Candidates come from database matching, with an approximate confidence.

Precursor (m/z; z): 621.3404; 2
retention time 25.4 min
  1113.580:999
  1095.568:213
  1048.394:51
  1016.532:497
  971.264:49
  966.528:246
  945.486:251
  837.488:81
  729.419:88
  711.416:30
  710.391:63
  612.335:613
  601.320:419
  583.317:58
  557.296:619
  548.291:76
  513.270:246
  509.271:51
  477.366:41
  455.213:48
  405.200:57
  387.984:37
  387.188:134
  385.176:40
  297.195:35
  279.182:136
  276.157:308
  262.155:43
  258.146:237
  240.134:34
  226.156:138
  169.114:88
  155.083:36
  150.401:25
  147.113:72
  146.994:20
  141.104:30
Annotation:
147.113	y1+
226.156	b2+
258.146	y2-H2O+
276.157	y2+
279.182	b3-H2O+
297.195	b3+
385.176	internal PASE
387.188	y3-H2O+
405.200	y3+
455.213	internal PVEE
513.270	b5+
548.291	b10++
557.296	y10++
583.317	y5-H2O+
601.320	y5+
612.335	parent-H2O++
729.419	y6+
837.488	b8+
945.486	y8+
966.528	b9+
1016.532	y9+
1095.568	b10+
1113.580	y10+
Sequence: KPASEKPVEEK
Probability correct: 99%
Modified residues: none
Explained intensity: 90%
Bond coverage: 8 of 10
Organism: Arabidopsis thaliana
Measured neutral mass: 1240.666 Da

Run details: The sample originates from Arabidopsis thaliana. GSrhino tag affinity purification on IgG magnetic beads from total protein extracts (some with DSP cross-linking or digitonin, or TAP), on-bead or in-solution Trypsin/Lys-C digestion, label-free LC-MS/MS on LTQ Orbitrap Velos or Q Exactive. The proteins were cleaved with trypsin.